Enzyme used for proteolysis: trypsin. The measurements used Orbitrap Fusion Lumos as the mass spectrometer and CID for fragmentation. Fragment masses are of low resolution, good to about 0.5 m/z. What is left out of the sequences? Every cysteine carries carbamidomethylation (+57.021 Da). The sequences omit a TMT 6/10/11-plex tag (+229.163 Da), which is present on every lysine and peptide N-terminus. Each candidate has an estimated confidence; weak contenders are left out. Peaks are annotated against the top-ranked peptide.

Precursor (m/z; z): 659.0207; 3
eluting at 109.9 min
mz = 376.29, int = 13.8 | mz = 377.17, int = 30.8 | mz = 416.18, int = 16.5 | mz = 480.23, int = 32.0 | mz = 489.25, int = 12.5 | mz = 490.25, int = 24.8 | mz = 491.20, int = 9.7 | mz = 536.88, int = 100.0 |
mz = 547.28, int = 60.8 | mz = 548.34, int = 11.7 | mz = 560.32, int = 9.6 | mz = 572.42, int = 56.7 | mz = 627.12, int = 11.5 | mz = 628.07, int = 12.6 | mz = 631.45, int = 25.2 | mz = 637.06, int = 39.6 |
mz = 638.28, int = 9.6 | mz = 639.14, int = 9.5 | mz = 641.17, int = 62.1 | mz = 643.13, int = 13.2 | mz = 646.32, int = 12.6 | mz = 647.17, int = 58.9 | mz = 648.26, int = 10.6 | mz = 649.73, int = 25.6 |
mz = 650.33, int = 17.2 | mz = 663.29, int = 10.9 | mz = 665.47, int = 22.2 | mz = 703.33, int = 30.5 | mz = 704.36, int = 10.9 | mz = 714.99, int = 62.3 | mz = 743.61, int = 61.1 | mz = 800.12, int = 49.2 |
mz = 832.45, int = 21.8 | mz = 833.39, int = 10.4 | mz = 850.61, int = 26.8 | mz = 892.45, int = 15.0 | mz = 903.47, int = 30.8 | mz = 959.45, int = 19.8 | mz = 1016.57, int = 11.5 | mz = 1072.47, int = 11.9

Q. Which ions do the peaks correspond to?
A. 377.17: y3+ | 490.25: y4+ | 491.20: y4+ 13C | 536.88: b8++ | 547.28: y5+ | 548.34: y5+ 13C | 572.42: b9++ | 637.06: b10++ | 646.32: y6+ | 663.29: b4+ | 665.47: b11++ | 703.33: y7+ | 704.36: y7+ 13C | 714.99: b12++ | 743.61: b13++ | 800.12: b14++ | 832.45: y8+ | 833.39: y8+ 13C | 850.61: b15++ | 903.47: y9+ | 959.45: b7+ | 1016.57: y10+ | 1072.47: b8+

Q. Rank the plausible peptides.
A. ASM[Oxidation]QPAQIAEGVGITTR (confident)

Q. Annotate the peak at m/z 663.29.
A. The annotation at m/z 663.29 is b4+, which stands for the first 4 residues (ASMQ), charge 1+.